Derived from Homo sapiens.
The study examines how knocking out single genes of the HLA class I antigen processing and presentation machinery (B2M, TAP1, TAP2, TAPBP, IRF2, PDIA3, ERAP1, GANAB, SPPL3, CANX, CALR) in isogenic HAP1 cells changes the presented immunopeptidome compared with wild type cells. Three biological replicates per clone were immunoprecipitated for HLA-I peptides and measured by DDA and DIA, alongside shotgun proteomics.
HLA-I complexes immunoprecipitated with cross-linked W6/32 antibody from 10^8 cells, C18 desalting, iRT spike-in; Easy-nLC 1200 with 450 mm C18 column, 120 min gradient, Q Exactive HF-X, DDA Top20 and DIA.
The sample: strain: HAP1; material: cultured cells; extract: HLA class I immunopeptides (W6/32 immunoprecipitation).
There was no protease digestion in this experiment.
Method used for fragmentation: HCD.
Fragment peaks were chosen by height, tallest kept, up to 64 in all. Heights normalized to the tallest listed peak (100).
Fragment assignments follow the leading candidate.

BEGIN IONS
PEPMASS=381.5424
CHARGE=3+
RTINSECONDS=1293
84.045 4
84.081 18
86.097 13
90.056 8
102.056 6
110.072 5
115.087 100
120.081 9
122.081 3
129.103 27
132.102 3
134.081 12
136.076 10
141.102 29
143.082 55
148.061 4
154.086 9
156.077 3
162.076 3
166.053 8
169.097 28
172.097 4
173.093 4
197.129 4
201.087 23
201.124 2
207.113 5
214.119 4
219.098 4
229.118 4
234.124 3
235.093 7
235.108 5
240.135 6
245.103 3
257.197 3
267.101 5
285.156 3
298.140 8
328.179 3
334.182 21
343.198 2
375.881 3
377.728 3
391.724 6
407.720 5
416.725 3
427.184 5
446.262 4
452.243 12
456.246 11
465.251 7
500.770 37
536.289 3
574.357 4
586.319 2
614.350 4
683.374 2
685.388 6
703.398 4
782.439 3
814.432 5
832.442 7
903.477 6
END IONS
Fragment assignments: 90.06 -> y1 +A, 219.10 -> y2 +E, 446.26 -> y4 +KV, 574.36 -> y5 +K, 703.40 -> y6 +E, 832.44 -> y7 +E, 416.73 -> y7++, 903.48 -> y8 +A, 452.24 -> y8++, 500.77 -> y9++ +P, 334.18 -> y9+++, 536.29 -> y10++ +A, 143.08 -> b2 +AA, 240.14 -> b3 +P, 201.09 -> y2-H2O, 685.39 -> y6-H2O, 343.20 -> y6-H2O++, 814.43 -> y7-H2O, 407.72 -> y7-H2O++, 115.09 -> a2, 141.10 -> int. AP-CO, 169.10 -> int. AP, 201.12 -> int. VE-CO, 229.12 -> int. VE, 257.20 -> int. KK, 298.14 -> int. PAE, 427.18 -> int. PAEE, 683.37 -> int. PAEEKK, 84.05 -> imm E-H2O, 84.08 -> imm K-NH3, 102.06 -> imm E
Ranked matches:
1. AAPAEEKKVEA (secure)
Mods: none; Mass error: +6.5 ppm; Intensity explained: 68%; Bond coverage: 9 of 10; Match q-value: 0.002; Source protein: Large ribosomal subunit protein P1 (RPLP1, P05386); Neutral mass: 1141.605 Da; Stretches of unproven order: K8-V9